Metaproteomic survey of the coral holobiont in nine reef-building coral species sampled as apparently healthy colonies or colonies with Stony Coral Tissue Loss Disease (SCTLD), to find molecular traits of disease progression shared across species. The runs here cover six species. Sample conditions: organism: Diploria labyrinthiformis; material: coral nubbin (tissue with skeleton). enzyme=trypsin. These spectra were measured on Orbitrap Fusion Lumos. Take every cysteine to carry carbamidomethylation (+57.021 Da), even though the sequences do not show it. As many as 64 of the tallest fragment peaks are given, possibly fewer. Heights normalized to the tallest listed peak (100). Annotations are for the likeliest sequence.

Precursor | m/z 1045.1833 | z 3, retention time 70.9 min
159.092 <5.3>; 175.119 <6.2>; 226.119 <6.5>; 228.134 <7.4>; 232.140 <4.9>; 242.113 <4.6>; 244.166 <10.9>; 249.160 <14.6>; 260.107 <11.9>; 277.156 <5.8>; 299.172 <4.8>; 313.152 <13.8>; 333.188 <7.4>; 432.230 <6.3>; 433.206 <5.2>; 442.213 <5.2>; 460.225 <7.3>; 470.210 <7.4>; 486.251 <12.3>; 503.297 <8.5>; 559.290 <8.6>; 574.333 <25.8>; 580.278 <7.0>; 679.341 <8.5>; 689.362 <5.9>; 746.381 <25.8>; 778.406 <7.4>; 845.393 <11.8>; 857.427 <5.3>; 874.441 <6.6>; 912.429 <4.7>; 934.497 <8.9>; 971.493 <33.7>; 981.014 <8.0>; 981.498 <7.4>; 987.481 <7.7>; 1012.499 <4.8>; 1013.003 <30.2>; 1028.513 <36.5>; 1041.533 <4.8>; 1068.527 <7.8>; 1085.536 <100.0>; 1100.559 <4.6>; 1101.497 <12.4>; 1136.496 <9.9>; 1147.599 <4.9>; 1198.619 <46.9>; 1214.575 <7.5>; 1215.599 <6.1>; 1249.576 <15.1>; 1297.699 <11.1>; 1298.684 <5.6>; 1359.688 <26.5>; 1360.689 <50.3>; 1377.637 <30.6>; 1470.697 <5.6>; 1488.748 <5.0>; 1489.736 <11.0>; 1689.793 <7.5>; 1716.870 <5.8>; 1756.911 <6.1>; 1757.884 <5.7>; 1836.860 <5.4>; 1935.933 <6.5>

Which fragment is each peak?
175.119 [y1], 226.119 [internal-QP], 228.134 [internal-IGG], 232.140 [y2], 242.113 [internal-PSG], 249.160 [a2], 277.156 [b2], 313.152 [internal-QPS], 333.188 [y3], 486.251 [y10^2], 503.297 [y5], 559.290 [internal-PSGAFV], 574.333 [y6], 689.362 [y7], 746.381 [y8], 778.406 [y17-17^2], 845.393 [b15^2], 857.427 [y9-17], 874.441 [y9], 971.493 [y10], 1028.513 [y11], 1068.527 [y12-17], 1085.536 [y12], 1136.496 [b9], 1198.619 [y13], 1214.575 [b23-17^2], 1249.576 [b10], 1297.699 [y14], 1377.637 [b11], 1689.793 [b15], 1756.911 [y19], 1836.860 [b16], 1935.933 [b17]

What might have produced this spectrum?
YLDDDTIYHLQPSGAFVIGGPQGDAGLTGR, 99%